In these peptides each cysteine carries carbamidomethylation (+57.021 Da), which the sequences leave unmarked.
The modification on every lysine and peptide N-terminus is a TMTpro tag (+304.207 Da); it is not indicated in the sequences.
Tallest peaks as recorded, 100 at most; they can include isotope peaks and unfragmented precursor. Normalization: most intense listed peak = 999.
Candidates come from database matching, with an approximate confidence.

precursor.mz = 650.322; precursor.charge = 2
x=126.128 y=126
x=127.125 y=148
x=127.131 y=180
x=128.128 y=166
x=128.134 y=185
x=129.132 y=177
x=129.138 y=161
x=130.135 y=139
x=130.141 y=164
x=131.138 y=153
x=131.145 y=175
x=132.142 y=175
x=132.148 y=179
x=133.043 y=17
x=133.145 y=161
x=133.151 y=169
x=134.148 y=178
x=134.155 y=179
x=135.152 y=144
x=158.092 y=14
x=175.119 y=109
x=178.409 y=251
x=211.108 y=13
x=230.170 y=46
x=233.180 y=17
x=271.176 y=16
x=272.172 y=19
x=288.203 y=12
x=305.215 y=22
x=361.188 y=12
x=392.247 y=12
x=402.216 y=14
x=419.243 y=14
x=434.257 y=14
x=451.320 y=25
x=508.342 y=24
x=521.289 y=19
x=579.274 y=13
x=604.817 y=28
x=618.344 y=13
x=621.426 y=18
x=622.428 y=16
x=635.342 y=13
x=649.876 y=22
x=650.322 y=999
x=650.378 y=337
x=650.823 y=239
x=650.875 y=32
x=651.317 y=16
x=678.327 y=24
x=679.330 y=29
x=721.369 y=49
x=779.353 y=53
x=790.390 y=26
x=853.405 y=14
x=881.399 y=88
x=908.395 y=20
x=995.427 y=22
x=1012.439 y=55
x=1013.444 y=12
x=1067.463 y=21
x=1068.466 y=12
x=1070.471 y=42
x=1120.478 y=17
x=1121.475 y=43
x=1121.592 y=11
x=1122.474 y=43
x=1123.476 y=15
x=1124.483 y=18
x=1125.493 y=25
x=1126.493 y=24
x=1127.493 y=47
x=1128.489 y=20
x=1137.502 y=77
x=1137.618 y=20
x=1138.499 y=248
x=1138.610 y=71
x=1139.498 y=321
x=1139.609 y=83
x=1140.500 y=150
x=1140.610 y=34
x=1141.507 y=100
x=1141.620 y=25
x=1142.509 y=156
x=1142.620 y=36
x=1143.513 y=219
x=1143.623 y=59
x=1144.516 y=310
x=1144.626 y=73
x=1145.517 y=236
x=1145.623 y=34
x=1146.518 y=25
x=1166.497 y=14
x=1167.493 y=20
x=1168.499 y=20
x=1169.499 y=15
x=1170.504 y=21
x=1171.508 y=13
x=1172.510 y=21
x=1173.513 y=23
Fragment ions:
* 175.119 = y1
* 288.203 = y2
* 419.243 = y3
* 579.274 = y4
* 779.353 = y6
* 908.395 = y7
* 392.247 = b1
* 521.289 = b2
* 721.369 = b4
* 881.399 = b5
* 1012.439 = b6
* 158.092 = y1-17
* 271.176 = y2-17
* 402.216 = y3-17
* 853.405 = a5
* 650.322 = prec^2
* 133.043 = imm C(cam)
* 305.215 = tag ion
* 126.128 = tag reporter
* 127.125 = tag reporter
* 127.131 = tag reporter
* 128.128 = tag reporter
* 128.134 = tag reporter
* 129.132 = tag reporter
* 129.138 = tag reporter
* 130.135 = tag reporter
* 130.141 = tag reporter
* 131.138 = tag reporter
* 131.145 = tag reporter
* 132.142 = tag reporter
* 132.148 = tag reporter
* 133.145 = tag reporter
* 133.151 = tag reporter
* 134.148 = tag reporter
* 134.155 = tag reporter
* 135.152 = tag reporter
* 650.823 = prec^2 M+1
* 1013.444 = b6 M+1
Sequence: SEEACMLR (90%)
PTMs: only the fixed ones; Calculated monoisotopic mass: 1298.6283 Da; Intensity explained: 56%; Bonds covered: 6 of 7; Protein: Kunitz-type protease inhibitor 2 (SPINT2, O43291); Taxon: Homo sapiens; Residues the ladder does not order: E3-A4

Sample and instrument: The analysed material came from Homo sapiens. Sample details: strain: HCT116; material: cell lysate; extract: soluble fraction after 48-58 °C heat gradient; multiplexed treatments: water control, O-acetyl-ADP-ribose, ADP-ribose, nicotinamide, NAD, AMP (1 mM each). Proteolysis was carried out with trypsin. Data were collected with HCD fragmentation on Orbitrap Fusion Lumos.